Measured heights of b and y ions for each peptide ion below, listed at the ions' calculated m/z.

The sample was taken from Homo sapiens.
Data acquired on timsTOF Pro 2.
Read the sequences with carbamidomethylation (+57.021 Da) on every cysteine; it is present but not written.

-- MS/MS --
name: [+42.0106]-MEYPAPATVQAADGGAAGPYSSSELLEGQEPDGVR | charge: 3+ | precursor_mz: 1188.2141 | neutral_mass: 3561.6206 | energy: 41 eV
303.101   56 = b2+
466.164   62 = b3+
543.289   45 = y5+
563.217   46 = b4+
634.254   29 = b5+
672.331   57 = y6+
857.411   25 = y8+
986.454   17 = y9+
1088.511   41 = y22++
1099.538   30 = y10+
1130.519   100 = b10+
1146.025   7 = y23++
1201.556   30 = b11+
1212.622   15 = y11+
1281.091   26 = y26++
1465.194   55 = y30++
1549.239   39 = y32++

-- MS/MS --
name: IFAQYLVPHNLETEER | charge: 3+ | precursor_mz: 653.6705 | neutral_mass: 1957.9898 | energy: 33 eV
261.160   68 = b2+
514.244   73 = y8++
534.252   86 = y4+
562.770   90 = y9++
612.304   100 = y10++
623.319   58 = b5+
663.294   49 = y5+
668.846   76 = y11++
750.378   43 = y12++
776.378   47 = y6+
814.407   52 = y13++
849.926   70 = y14++
890.421   67 = y7+
923.460   80 = y15++
1027.480   43 = y8+
1124.533   94 = y9+
1223.601   51 = y10+
1336.686   31 = y11+

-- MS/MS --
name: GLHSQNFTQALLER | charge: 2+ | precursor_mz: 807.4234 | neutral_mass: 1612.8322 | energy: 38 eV
304.162   9 = y2+
308.172   24 = b3+
395.204   41 = b4+
417.246   47 = y3+
530.330   100 = y4+
637.305   40 = b6+
729.425   95 = y6+
784.374   19 = b7+
830.473   55 = y7+
885.421   42 = b8+
977.541   79 = y8+
1091.584   89 = y9+

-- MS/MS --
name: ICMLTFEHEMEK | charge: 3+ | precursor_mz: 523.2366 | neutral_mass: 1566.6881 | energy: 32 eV
536.238   39 = y4+
581.257   100 = b9++
673.297   54 = y5+
802.340   37 = y6+
949.408   8 = y7+
1032.464   45 = b8+
1050.456   24 = y8+

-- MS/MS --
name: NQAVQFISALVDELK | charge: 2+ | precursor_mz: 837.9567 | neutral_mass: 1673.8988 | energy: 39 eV
243.109   74 = b2+
314.146   100 = b3+
389.239   81 = y3+
413.214   35 = b4+
504.266   42 = y4+
541.273   54 = b5+
688.341   54 = b6+
716.419   22 = y6+
787.456   37 = y7+
801.425   50 = b7+
874.488   27 = y8+
987.572   64 = y9+
1134.641   50 = y10+
1171.647   31 = b11+
1262.699   46 = y11+
1361.767   71 = y12+
1415.717   35 = b13+
1432.805   52 = y13+